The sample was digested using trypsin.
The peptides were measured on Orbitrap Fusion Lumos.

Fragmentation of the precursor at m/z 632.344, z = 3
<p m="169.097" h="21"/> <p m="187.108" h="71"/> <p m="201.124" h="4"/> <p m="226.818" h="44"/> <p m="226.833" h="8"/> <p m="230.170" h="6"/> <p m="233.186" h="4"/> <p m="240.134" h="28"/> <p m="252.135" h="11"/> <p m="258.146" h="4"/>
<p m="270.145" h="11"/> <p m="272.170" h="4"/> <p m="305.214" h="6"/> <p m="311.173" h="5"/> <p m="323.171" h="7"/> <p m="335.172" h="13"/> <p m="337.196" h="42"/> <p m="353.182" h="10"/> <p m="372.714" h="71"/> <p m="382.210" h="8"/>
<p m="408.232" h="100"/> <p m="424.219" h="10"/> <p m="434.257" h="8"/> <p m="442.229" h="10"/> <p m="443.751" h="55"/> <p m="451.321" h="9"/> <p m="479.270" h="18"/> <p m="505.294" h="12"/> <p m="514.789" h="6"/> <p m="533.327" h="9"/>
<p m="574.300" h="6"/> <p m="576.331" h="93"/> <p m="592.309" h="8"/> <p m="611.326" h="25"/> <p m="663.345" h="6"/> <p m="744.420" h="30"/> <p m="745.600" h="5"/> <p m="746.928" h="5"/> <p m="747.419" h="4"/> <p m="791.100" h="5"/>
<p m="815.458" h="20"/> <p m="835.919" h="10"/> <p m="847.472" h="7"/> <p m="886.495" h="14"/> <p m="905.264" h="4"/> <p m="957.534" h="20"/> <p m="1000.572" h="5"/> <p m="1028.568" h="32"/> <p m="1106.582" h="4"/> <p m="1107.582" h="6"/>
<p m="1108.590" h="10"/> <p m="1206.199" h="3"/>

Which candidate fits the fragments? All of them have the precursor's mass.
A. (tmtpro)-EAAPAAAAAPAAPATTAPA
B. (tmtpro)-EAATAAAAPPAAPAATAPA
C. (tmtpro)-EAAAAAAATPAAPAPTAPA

Select A ((tmtpro)-EAAPAAAAAPAAPATTAPA). b and y ions matched to peaks: 10 for A, 5 for B and 6 for C.

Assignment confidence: 0.99
Ion assignments: 187.11 is y2, 258.15 is y3, 434.26 is b1, 505.29 is b2, 576.33 is b3, 744.42 is b5, 815.46 is b6, 886.50 is b7, 957.53 is b8, 1028.57 is b9, 169.10 is y2-H2O, 240.13 is y3-H2O, 442.23 is y5-H2O, 1000.57 is a9, 252.14 is int. PAT-H2O, 270.15 is int. PAT, 311.17 is int. AAPA, 382.21 is int. PAAAA, 305.21 is whole tag